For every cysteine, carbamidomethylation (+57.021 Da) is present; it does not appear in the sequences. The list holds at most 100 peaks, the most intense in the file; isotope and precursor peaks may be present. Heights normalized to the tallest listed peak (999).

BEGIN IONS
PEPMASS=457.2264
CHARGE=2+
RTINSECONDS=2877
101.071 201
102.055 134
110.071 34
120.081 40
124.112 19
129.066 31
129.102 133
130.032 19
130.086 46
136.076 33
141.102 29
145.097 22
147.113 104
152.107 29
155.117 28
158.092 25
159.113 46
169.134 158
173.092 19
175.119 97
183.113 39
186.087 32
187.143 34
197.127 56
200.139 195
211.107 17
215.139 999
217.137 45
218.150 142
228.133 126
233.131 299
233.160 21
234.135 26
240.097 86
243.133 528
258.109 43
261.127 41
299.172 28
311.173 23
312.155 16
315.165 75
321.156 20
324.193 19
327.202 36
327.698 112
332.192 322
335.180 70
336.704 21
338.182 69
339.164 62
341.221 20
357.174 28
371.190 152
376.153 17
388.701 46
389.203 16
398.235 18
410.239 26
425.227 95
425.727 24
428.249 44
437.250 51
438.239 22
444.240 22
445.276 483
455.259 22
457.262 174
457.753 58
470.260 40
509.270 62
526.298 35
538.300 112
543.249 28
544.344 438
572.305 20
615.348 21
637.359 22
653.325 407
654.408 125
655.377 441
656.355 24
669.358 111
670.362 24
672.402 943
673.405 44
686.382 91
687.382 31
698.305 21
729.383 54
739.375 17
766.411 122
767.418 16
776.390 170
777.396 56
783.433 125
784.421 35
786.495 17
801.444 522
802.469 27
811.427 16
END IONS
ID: M(ox)IDTVYR
Posterior probability: 90%
Lower-ranked matches: none found
Measured neutral mass: 912.438 Da
Fragment ions: 136.076 = immonium Y; 158.092 = y1-17; 175.119 = y1; 197.127 = b2-64; 233.131 = a2; 234.135 = a2 13C; 261.127 = b2; 312.155 = b3-64; 321.156 = y2-17; 338.182 = y2; 376.153 = b3; 425.227 = precursor-64^2+; 425.727 = precursor-64^2+ 13C; 437.250 = y3; 538.300 = y4; 653.325 = y5; 766.411 = y6; 767.418 = y6 13C
Probably mixed in: LEQVLNAK, charge 2, m/z 457.77; its peaks: 147.113 = y1; 218.150 = y2; 243.133 = b2; 332.192 = y3; 371.190 = b3; 445.276 = y4; 470.260 = b4; 544.344 = y5; 672.402 = y6; 801.444 = y7

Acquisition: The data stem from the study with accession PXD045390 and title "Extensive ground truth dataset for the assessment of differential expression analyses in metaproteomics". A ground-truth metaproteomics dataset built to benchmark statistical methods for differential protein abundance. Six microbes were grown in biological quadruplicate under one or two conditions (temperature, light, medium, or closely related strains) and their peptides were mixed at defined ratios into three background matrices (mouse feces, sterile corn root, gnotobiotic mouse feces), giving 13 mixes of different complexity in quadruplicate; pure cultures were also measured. The digesting enzyme was trypsin. Acquisition: HCD on Orbitrap Exploris 480.